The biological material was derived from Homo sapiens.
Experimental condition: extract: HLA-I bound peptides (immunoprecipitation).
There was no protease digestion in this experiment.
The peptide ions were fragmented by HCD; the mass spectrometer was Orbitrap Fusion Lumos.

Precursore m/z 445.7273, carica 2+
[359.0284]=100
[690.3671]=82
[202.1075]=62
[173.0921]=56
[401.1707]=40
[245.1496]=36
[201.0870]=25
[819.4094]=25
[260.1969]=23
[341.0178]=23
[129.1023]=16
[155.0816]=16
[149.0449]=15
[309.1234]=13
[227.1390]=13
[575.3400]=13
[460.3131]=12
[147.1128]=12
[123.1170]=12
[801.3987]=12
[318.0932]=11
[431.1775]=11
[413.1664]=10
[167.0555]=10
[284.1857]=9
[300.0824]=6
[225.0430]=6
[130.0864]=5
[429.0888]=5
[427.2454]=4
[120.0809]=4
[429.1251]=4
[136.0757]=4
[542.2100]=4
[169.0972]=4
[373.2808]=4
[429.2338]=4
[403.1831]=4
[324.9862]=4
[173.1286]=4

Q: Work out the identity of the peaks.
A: y(1)-18 (129.10); y(1)-17 (130.09); y(1) (147.11); a(2) (173.09); b(2) (201.09); y(2) (260.20); int. DDS-18 (300.08); int. DDS (318.09); y(3) (373.28); int. DSIL (429.23); int. DDSI (431.18); y(4) (460.31); y(5) (575.34); y(6) (690.37); y(7)-18 (801.40); y(7) (819.41)

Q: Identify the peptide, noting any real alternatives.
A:
1) AEDDSILK (firm, 99%)

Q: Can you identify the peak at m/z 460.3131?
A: m/z 460.3131, ion y(4), the last 4 residues (SILK), charge 1+.

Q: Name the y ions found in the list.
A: y1, y2, y3, y4, y5, y6 and y7.

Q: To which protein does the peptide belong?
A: ATP synthase F(0) complex subunit e, mitochondrial (ATP5ME, P56385), residues 62 to 69.

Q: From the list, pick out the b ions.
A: b2.